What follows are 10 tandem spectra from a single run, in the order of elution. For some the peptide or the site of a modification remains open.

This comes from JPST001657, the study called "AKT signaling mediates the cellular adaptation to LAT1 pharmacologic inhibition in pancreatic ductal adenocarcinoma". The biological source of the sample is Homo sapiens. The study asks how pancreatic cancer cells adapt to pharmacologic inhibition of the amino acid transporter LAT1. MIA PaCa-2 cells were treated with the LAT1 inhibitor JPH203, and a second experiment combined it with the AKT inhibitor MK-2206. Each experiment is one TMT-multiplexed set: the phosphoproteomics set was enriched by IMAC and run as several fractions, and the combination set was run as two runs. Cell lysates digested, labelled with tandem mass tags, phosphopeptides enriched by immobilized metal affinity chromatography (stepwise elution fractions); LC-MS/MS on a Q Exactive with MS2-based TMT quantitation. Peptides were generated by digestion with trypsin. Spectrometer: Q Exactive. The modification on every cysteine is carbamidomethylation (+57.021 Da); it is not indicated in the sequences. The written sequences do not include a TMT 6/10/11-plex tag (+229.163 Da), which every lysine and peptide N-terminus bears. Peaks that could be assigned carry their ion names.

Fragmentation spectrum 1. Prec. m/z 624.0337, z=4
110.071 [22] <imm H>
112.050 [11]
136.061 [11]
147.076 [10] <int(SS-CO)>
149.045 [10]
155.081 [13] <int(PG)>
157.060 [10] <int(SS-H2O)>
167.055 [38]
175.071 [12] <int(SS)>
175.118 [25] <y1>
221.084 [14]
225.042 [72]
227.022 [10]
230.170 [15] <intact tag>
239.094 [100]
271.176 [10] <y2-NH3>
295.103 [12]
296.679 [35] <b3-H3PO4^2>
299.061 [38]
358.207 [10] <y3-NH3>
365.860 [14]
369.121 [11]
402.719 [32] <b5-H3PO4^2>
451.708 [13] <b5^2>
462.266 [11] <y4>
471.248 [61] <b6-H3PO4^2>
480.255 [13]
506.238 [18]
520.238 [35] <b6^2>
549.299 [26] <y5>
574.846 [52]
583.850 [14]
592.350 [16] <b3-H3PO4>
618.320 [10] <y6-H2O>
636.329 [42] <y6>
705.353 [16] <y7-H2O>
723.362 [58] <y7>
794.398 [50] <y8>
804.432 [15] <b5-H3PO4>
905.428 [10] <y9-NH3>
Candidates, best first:
* RHS(+79.97)PDHPGM(+15.99)GSSQASSSSSLR (good, 90%)
Elemental formula: C93[13C]4H159N33[15N]O39PS | Species: Homo sapiens | Order not fixed by the main ion series: R1-D5, P7-Q13, S18-L20

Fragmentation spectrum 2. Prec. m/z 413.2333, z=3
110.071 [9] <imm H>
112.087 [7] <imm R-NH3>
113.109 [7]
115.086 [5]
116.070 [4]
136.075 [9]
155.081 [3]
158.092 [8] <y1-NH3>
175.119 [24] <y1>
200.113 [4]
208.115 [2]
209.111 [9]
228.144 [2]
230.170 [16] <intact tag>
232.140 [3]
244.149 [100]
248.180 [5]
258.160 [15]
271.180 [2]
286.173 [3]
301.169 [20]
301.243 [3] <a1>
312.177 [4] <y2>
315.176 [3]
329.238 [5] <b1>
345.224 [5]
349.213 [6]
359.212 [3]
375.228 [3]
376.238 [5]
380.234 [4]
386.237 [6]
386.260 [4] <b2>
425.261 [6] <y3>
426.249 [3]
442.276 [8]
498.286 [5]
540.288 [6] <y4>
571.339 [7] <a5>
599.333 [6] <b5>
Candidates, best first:
* VGGS(-18.01)SVDLHR (tentative, 45%)
* VGGSS(-18.01)VDLHR (tentative, 45%)
The doubt is over which residue is modified.
Species: Homo sapiens

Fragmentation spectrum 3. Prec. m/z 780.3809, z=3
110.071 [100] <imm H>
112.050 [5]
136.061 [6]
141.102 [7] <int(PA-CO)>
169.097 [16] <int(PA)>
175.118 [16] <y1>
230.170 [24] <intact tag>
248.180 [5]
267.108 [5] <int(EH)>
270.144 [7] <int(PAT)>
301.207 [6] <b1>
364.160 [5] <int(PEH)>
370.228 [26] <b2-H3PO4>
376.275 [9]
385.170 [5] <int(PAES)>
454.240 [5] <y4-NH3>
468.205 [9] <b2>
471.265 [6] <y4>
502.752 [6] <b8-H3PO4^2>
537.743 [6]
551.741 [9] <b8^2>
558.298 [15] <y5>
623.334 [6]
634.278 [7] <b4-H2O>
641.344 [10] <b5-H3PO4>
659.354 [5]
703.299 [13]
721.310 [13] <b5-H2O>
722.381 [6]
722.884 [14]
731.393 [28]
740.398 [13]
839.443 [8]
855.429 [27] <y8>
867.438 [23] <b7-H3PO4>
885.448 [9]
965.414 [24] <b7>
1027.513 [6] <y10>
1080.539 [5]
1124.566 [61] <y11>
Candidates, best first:
* AS(+79.97)PSSPEHLPATPAESPAQR (firm, 99%)
Elemental formula: C94[13C]4H157N27[15N]O36P | Species: Homo sapiens | Order not fixed by the main ion series: P3-E7, A11-T12, P13-E15, P17-Q19

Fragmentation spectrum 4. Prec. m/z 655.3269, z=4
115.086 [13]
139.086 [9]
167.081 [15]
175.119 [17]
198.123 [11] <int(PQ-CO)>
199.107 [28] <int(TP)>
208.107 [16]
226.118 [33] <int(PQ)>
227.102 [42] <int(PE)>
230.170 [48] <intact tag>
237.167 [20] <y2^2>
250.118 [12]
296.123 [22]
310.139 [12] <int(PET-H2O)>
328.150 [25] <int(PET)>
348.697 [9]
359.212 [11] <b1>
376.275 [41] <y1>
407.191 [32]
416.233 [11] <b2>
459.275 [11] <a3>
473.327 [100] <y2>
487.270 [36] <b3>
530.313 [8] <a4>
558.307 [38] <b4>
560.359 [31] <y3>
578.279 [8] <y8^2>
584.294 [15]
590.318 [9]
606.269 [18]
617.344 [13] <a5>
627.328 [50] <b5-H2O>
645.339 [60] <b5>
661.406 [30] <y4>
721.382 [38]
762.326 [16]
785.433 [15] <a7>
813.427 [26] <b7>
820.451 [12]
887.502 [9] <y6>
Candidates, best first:
* EGAASPAPETPQPTS(+79.97)PETSPK via the M+1 peak (tentative, 55%)
* EGAASPAPET(+79.97)PQPTSPETSPK via the M+1 peak (speculative, 30%)
* EGAASPAPETPQPT(+79.97)SPETSPK via the M+1 peak (speculative, 10%)
The doubt is over which residue is modified.
Species: Homo sapiens

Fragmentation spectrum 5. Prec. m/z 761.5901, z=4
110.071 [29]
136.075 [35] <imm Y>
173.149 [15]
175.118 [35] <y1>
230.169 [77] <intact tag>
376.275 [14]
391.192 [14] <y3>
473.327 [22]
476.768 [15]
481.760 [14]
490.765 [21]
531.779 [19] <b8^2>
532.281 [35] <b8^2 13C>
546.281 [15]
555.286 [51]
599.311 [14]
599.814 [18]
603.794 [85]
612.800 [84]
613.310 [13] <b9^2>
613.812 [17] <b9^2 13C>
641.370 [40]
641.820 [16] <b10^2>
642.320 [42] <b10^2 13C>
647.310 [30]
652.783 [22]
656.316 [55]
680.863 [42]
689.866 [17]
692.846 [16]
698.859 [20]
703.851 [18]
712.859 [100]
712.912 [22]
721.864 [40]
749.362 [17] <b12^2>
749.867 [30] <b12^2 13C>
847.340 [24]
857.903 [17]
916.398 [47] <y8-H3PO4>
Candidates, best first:
* RGPNYTSGYGTNSELSNPSET(+79.97)ESER via the M+2 peak (tentative, 45%)
* RGPNYTSGYGTNSELSNPS(+79.97)ETESER via the M+2 peak (speculative, 30%)
The doubt is over which residue is modified.

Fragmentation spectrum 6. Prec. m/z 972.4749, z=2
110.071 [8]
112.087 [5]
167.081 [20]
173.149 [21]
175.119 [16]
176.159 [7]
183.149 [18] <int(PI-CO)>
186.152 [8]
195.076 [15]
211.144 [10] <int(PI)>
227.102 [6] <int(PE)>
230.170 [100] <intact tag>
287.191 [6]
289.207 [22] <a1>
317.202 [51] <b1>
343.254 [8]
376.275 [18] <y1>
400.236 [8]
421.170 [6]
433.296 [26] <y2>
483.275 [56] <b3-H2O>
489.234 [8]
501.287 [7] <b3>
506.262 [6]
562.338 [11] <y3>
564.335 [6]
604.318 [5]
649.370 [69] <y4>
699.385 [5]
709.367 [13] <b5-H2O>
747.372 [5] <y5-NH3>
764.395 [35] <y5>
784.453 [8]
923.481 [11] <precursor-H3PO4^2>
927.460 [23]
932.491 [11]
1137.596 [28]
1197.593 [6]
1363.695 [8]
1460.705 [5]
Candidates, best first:
* SPSPEPIY(+79.97)N(+0.98)SEGK (fair, 75%)
* SPS(+79.97)PEPIYNSEGK via the M+1 peak (speculative, 5%)

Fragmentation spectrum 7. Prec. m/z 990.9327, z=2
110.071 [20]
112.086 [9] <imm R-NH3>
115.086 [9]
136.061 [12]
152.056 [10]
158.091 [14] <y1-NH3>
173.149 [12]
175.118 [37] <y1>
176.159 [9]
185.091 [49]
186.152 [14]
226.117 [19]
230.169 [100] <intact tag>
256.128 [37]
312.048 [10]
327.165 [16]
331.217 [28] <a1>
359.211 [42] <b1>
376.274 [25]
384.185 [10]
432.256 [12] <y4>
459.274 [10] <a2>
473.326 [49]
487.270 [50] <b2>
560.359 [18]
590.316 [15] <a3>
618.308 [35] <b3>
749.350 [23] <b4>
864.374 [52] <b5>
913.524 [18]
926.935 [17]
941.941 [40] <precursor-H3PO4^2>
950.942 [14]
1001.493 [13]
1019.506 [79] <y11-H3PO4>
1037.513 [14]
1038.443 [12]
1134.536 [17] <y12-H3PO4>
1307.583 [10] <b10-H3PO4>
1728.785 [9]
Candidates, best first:
* EQMMN(+0.98)S(+79.97)SISSGSGSLR (good, 90%)
Elemental formula: C72[13C]4H131N21[15N]O33PS2 | Species: Homo sapiens | Order not fixed by the main ion series: S6-S12, G13-L15

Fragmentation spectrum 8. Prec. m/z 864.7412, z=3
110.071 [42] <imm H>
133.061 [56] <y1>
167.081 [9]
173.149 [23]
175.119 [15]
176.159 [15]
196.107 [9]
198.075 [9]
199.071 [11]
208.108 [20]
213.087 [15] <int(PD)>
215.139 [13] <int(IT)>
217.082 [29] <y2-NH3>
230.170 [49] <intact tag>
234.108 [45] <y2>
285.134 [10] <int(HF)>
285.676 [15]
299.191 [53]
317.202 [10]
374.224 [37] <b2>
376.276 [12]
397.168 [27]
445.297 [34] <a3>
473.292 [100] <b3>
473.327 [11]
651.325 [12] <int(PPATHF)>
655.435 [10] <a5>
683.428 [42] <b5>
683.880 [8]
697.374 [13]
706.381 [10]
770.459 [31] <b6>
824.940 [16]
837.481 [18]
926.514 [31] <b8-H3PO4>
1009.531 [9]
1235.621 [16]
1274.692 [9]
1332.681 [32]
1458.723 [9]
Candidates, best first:
* GSVPLSSS(+79.97)PPATHFPDETEITN (tentative, 55%)
* GSVPLSS(+79.97)SPPATHFPDETEITN (speculative, 30%)
The doubt is over which residue is modified.
Species: Homo sapiens

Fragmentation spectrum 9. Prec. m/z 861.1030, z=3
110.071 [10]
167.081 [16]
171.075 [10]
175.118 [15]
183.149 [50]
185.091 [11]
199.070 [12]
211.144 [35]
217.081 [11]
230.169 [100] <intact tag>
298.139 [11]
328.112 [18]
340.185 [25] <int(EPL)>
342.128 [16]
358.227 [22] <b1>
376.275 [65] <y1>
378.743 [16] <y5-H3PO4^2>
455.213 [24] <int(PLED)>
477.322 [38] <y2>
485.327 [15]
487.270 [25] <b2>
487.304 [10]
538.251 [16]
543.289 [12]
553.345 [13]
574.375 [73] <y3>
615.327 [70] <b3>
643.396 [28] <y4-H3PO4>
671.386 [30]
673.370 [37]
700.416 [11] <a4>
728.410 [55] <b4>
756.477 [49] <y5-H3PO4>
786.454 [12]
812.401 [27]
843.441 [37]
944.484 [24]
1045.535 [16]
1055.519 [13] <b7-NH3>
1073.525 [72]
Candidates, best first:
* QEQINTEPLEDTVLS(+79.97)PTK via the M+1 peak (fair, 75%)
* QEQIN(+0.98)T(+79.97)EPLEDTVLSPTK (speculative, 10%)
Species: Homo sapiens

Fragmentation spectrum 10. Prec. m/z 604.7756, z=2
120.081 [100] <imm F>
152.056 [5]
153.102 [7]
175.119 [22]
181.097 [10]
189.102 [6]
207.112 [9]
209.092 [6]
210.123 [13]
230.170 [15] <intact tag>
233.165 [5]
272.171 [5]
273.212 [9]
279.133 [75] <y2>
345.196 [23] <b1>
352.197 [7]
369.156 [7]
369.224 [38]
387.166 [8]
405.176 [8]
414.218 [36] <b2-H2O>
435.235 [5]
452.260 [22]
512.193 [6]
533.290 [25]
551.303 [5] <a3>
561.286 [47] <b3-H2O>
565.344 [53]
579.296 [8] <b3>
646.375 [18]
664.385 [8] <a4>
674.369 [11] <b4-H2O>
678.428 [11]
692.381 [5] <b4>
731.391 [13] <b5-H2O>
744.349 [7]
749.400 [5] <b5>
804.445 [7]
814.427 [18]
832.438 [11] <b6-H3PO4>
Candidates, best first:
* DSFIGT(+79.97)PY (fair, 80%)
* DS(+79.97)FIGTPY (speculative, 15%)
The doubt is over which residue is modified.